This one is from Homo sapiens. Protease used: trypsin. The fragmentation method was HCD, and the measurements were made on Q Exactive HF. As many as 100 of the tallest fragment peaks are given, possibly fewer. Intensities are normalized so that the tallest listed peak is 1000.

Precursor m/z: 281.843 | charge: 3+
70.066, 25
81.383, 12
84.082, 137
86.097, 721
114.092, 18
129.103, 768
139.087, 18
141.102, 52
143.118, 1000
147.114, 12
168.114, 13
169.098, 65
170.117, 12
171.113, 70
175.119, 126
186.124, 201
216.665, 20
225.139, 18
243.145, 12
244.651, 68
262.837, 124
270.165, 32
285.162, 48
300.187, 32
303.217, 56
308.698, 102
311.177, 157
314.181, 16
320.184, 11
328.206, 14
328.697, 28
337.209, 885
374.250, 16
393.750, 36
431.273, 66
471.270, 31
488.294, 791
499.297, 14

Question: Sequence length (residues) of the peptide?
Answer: It has 9 residues.

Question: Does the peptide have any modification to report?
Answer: No.

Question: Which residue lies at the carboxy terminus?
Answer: Arginine [R].

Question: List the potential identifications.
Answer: GLGKGGAKR
Estimated confidence: confident
Other contenders: none

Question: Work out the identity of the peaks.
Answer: immonium K-NH3 = 84.082 | immonium L/I = 86.097 | a2 = 143.118 | b2 = 171.113 | y1 = 175.119 | internal GK = 186.124 | internal GKG = 243.145 | y5 2+ = 244.651 | y8 3+ = 262.837 | y6-NH3 2+ = 300.187 | y2 = 303.217 | y6 2+ = 308.698 | internal KGGA = 314.181 | y7-NH3 2+ = 328.697 | y7 2+ = 337.209 | y3 = 374.250 | y8 2+ = 393.750 | y4 = 431.273 | y5-NH3 = 471.270 | y5 = 488.294